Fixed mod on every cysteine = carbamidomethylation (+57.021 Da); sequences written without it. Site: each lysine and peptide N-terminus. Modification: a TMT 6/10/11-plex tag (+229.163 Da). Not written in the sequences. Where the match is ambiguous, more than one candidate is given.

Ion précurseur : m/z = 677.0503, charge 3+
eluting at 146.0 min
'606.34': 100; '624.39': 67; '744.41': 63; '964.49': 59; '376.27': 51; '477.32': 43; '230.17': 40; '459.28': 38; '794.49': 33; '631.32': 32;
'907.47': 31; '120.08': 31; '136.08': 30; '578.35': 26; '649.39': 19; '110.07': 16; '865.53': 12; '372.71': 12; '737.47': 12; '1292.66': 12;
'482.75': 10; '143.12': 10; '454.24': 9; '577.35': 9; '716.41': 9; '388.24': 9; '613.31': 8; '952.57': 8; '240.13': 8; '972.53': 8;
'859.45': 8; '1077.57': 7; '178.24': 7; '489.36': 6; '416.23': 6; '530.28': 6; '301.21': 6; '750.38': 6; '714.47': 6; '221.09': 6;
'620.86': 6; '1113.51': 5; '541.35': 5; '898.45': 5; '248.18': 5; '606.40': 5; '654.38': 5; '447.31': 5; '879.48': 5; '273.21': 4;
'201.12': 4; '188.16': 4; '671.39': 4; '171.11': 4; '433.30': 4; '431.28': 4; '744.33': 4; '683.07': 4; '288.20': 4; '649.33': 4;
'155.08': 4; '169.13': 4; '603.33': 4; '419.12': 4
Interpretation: AN[+0.9840]NTLYGLSAGIFTK
Confidence: good, 95%
Next best: nothing close
Modifications: deamidation on N2
Theoretical neutral mass: 2028.1297 Da
Mass error: -0.3 ppm
Bond coverage: 14 of 14
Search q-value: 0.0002
Residues whose order the peaks leave open: none
What each peak is:
- imm(F), 120.08
- imm(Y), 136.08
- internal GL-CO, 143.12
- internal GL, 171.11
- internal LS, 201.12
- internal YG, 221.09
- whole tag, 230.17
- a1, 273.21
- b1, 301.21
- y1, 376.27
- a2, 388.24
- b2, 416.23
- y2, 477.32
- b3, 530.28
- a4, 603.33
- b4-H2O, 613.31
- y3, 624.39
- b4, 631.32
- a5, 716.41
- y4, 737.47
- b5, 744.41
- y5, 794.49
- y6, 865.53
- a6, 879.48
- b6, 907.47
- y7, 952.57
- b7, 964.49
- b8, 1077.57
- b11, 1292.66

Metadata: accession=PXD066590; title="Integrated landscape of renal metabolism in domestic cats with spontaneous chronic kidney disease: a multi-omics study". Organism(s): Felis catus. The sample: material: kidney medulla. The peptides result from digestion with trypsin. Spectrometer: Orbitrap Fusion Lumos.